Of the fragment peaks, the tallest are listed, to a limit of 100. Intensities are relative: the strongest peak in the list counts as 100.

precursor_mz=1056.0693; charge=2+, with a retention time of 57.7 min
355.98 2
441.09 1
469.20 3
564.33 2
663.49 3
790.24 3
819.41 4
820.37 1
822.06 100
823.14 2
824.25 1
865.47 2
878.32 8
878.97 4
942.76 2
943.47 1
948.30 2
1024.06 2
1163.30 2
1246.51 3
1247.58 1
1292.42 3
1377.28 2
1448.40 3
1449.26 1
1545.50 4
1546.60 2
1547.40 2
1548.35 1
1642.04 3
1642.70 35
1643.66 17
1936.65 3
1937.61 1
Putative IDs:
- LLEIPPAMNALEGVVM[Oxidation]ELR: 99%
Mods: oxidation on M16 | Elemental formula: C93H159N23O28S2 | Precursor error: +3.5 ppm | Cleavages seen: 7 of 18 | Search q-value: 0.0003 | Source protein: Malate dehydrogenase (mdh, B2UKY5) | Species: Akkermansia muciniphila | Residues the ladder does not order: L1-E3, P6-M8, N9-L11, G13-L18
Peak assignments:
ion	m/z
b4	469.20
y7	819.41
y7 isotope	820.37
y15++	822.06
y16++	878.32
y8	948.30
y11	1246.51
y11 isotope	1247.58
b12	1292.42
y14	1545.50
y14 isotope	1546.60
y15	1642.70
y15 isotope	1643.66
b18	1936.65
b18 isotope	1937.61

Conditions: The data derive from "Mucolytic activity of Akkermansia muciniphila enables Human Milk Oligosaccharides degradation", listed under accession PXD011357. The material is from Akkermansia muciniphila ATCC BAA-835. Experimental condition: strain: Muc T (ATCC BAA-835); material: cells; genotype: wild type; medium: basal medium with 0.5% purified mucin; time: 15 h. Protein digestion was performed with trypsin. MS2 spectra: CID, acquired on LTQ Orbitrap. MS2 resolution: low (0.5 m/z tolerance).